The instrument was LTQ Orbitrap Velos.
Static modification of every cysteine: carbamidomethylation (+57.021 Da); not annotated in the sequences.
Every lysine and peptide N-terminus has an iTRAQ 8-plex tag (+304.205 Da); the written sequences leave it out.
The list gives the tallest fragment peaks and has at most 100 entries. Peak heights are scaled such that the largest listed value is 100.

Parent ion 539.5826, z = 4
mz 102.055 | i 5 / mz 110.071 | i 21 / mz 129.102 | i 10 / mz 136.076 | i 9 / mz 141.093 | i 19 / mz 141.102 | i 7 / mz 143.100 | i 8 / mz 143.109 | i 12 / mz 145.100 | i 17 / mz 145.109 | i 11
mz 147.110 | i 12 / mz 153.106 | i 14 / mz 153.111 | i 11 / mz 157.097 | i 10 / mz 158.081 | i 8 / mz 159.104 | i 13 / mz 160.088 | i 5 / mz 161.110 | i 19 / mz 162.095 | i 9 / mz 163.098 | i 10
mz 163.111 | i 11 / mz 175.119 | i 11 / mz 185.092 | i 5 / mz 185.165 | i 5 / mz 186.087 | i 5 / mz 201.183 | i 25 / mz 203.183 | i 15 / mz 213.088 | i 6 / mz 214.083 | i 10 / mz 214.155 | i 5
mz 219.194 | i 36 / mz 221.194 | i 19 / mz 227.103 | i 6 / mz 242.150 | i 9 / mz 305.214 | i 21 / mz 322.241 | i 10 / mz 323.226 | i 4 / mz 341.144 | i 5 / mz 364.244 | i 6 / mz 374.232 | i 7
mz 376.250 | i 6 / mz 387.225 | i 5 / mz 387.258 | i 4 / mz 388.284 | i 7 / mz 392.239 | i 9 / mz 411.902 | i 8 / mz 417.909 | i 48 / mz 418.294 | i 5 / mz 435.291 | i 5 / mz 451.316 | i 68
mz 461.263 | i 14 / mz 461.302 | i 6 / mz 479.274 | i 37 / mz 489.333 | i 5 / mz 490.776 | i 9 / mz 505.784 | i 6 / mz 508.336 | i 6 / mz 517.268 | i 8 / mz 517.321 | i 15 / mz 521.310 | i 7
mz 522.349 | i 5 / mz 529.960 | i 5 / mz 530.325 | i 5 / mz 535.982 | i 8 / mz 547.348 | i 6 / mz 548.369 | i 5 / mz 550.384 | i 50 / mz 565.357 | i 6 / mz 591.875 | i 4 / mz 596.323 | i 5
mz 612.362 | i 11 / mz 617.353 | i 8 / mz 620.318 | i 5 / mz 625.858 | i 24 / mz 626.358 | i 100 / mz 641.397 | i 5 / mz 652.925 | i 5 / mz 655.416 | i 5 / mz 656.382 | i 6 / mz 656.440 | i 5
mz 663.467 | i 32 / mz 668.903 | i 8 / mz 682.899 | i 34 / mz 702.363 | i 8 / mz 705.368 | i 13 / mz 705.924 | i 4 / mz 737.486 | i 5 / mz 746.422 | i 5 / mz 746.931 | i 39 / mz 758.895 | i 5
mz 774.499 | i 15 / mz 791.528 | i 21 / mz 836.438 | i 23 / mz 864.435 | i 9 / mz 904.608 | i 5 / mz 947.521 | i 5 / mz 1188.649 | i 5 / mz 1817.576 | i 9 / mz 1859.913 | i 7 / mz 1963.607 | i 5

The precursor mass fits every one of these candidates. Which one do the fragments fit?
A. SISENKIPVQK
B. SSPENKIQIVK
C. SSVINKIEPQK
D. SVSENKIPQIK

B, i.e. SSPENKIQIVK. Matched fragment ions of the b and y series: 2 for A, 11 for B, 3 for C and 2 for D.

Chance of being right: 99%
Peak annotations: immonium E = 102.055, intact tag = 305.214, int(PEN) = 341.144, a1 = 364.244, b1 = 392.239, y1 = 451.316, b2-18 = 461.263, b2 = 479.274, y2 = 550.384, b6-18^2+ = 617.353, b6^2+ = 626.358, y3 = 663.467, b7^2+ = 682.899, b4 = 705.368, b8^2+ = 746.931, y4-17 = 774.499, y4 = 791.528, y5 = 904.608